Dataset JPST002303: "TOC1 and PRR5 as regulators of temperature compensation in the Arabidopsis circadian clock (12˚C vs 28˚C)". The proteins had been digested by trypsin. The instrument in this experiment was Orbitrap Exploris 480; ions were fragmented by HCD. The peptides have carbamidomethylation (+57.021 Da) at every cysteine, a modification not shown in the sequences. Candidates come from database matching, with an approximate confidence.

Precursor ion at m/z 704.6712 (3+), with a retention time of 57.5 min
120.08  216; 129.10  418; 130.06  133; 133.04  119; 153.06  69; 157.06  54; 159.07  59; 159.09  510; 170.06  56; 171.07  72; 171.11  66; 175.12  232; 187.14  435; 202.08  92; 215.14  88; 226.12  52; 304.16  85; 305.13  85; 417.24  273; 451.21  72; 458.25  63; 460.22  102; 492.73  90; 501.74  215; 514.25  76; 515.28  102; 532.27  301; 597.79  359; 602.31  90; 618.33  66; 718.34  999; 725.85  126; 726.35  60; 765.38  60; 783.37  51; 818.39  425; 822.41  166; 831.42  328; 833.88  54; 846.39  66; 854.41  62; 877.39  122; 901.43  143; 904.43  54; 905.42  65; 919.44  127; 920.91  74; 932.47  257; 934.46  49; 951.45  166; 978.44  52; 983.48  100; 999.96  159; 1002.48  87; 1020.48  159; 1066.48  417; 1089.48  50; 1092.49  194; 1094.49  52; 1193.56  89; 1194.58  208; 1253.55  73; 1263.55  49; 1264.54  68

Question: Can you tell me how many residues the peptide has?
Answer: The peptide is 18 residues long.

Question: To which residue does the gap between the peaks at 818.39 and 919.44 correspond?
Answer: Gap: 101.05 | Match: threonine (T) | Residue mass: 101.05

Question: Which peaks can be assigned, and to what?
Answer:
  133.04 immonium C(cam)
  159.07 internal GT
  159.09 immonium W
  171.11 internal IG
  175.12 y1
  187.14 internal TI-CO
  215.14 internal TI
  304.16 y2
  417.24 y3
  451.21 b9-H2O 2+
  460.22 b9 2+
  501.74 b10-H2O 2+
  532.27 y4
  602.31 b6
  718.34 y5
  818.39 b8
  831.42 y6
  901.43 b9-H2O
  919.44 b9
  932.47 y7
  978.44 y17 2+
  1020.48 b10
  1092.49 y8
  1193.56 y9
  1263.55 b12-H2O
  1264.54 b12-NH3

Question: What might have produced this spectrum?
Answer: RIGTSSTDTTCTIWDIER
P(correct): 99%

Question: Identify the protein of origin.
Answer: WD repeat-containing protein LWD1 (LWD1, Q9LPV9), residues 150 to 167.